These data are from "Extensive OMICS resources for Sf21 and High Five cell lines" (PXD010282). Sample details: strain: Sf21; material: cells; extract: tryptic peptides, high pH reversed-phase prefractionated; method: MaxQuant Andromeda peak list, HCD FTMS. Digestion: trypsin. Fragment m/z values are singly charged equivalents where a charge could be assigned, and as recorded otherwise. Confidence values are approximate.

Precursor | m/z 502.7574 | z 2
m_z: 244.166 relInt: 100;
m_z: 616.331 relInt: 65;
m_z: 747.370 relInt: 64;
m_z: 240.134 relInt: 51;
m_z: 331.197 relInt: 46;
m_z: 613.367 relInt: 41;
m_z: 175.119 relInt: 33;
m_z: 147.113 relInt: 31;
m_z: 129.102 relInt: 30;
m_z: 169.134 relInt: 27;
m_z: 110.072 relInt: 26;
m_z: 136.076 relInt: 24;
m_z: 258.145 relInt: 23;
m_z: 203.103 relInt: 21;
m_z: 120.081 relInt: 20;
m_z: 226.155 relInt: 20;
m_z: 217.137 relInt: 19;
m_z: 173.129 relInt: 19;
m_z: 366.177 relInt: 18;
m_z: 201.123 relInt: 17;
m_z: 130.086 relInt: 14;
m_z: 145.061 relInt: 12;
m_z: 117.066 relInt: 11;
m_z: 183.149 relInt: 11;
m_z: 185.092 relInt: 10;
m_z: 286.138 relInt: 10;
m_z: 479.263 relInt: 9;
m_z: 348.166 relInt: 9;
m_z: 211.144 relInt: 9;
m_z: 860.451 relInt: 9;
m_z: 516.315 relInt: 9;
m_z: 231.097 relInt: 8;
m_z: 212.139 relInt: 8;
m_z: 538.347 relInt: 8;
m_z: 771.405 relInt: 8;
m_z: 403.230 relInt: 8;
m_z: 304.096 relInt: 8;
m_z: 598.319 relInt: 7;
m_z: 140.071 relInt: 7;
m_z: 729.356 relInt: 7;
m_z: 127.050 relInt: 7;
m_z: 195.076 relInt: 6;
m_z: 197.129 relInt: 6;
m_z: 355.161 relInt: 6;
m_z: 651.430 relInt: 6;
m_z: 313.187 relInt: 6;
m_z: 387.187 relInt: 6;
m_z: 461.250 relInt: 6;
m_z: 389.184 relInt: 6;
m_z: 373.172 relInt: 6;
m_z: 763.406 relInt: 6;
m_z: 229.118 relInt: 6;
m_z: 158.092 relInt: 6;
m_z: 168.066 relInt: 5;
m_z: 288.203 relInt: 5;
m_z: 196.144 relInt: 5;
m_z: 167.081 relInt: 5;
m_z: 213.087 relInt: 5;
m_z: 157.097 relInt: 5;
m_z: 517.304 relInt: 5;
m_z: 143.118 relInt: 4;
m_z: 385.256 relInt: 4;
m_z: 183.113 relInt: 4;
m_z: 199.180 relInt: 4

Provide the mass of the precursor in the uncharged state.
1003.500 Da, obtained as 2 × (m/z − 1.00728).

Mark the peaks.
117.066,a2
127.050,b2-H2O
129.102,y1-H2O
130.086,y1-NH3
145.061,b2
147.113,y1
157.097,internal SP-CO
167.081,internal SP-H2O
173.129,internal SL-CO
183.113,internal SL-H2O
185.092,internal SP
201.123,internal SL
226.155,y2-H2O
240.134,b3-H2O
244.166,y2
258.145,b3
286.138,internal DGL
304.096,internal MDG
313.187,y3-H2O
331.197,y3
373.172,internal DGLS
389.184,b4
598.319,y6-H2O
616.331,y6
729.356,y7-H2O
747.370,y7
860.451,y8

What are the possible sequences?
GSLMDGLSPK (prob. 0.99)